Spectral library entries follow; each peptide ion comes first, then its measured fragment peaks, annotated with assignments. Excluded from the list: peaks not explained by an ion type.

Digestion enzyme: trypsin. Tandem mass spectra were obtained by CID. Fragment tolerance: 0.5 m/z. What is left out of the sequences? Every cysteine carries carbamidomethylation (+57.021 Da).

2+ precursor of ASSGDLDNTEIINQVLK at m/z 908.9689
487.1, 30 "y4+"
601.2, 100 "y5+"
602.2, 29 "y5+ isotope"
714.2, 82 "y6+"
715.2, 42 "y6+ isotope"
827.2, 60 "y7+"
828.3, 39 "y7+ isotope"
829.5, 25 "y15++"
899.8, 57 "p-H2O++"
956.3, 49 "y8+"
957.3, 30 "y8+ isotope"
1057.3, 35 "y9+"
1058.2, 28 "y9+ isotope"
1171.2, 34 "y10+"
1172.3, 29 "y10+ isotope"
1199.2, 27 "b12-NH3+"
1216.1, 30 "b12+"
1286.3, 51 "y11+"
1287.4, 34 "y11+ isotope"
Probability: 99%

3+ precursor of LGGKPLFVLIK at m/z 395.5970
129.0, 3 "y1-H2O+"
171.0, 4 "b2+"
236.5, 4 "y4++"
243.1, 2 "y2-NH3+"
260.1, 3 "y2+"
283.7, 3 "b6++"
310.2, 4 "y5++"
357.3, 12 "b7++"
373.1, 13 "y3+"
374.1, 4 "y3+ isotope"
463.2, 2 "b9++"
472.2, 12 "y4+"
473.1, 2 "y4+ isotope"
507.9, 25 "y9++"
536.8, 100 "y10++"
566.2, 3 "b6+"
619.2, 4 "y5+"
620.3, 2 "y5+ isotope"
713.3, 6 "b7+"
714.2, 3 "b7+ isotope"
Probability: 99%

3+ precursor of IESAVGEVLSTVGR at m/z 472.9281
232.0, 12 "y2+"
331.1, 19 "y3+"
432.1, 14 "y4+"
449.8, 100 "b9++"
493.2, 34 "b10++"
519.1, 47 "y5+"
520.1, 15 "y5+ isotope"
534.8, 33 "b11-H2O++"
587.8, 12 "y12++"
686.2, 11 "b7+"
785.2, 10 "b8+"
Probability: 99%